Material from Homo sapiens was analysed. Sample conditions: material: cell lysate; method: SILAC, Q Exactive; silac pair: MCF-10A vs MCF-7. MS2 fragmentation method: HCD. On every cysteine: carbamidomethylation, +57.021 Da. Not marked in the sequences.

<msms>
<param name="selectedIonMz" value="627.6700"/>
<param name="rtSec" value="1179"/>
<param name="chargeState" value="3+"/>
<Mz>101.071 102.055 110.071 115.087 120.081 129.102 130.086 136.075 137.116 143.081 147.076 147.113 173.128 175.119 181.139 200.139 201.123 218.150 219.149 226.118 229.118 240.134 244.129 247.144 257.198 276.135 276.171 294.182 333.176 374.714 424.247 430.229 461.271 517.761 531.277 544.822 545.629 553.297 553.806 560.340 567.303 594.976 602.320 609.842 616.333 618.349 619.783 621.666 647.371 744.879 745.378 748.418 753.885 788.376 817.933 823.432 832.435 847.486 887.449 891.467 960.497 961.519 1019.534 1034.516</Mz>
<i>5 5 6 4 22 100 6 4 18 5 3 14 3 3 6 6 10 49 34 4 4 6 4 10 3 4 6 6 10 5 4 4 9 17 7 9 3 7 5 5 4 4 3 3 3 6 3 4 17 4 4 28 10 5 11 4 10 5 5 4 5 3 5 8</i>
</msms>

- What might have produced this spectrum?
  VFKKETEGDVTSVKDAK
Reliability: confident

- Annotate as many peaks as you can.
  102.055 [E immonium], 120.081 [F immonium], 129.102 [y(1)-H2O], 130.086 [y(1)-NH3], 147.113 [y(1)], 200.139 [y(2)-H2O], 201.123 [y(2)-NH3], 218.150 [y(2)], 219.149 [a(2)], 244.129 [KD internal], 247.144 [b(2)], 257.198 [KK internal], 276.171 [FK internal], 333.176 [y(3)], 374.714 [y(7)²⁺], 424.247 [y(8)²⁺], 430.229 [SVKD internal], 461.271 [y(4)], 517.761 [b(9)²⁺], 560.340 [y(5)], 621.666 [p-H2O³⁺], 647.371 [y(6)], 744.879 [y(14)-H2O²⁺], 745.378 [y(14)-NH3²⁺], 748.418 [y(7)], 753.885 [y(14)²⁺], 817.933 [y(15)²⁺], 823.432 [b(15)-H2O²⁺], 832.435 [b(15)²⁺], 847.486 [y(8)], 891.467 [y(16)²⁺], 1019.534 [y(10)], 1034.516 [b(9)]

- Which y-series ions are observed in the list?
  y1, y2, y3, y4, y5, y6, y7, y8, y10, y14, y15 and y16.

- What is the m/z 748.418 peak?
  What appears at m/z 748.418 is y(7), namely the last 7 residues (TSVKDAK), charge 1+.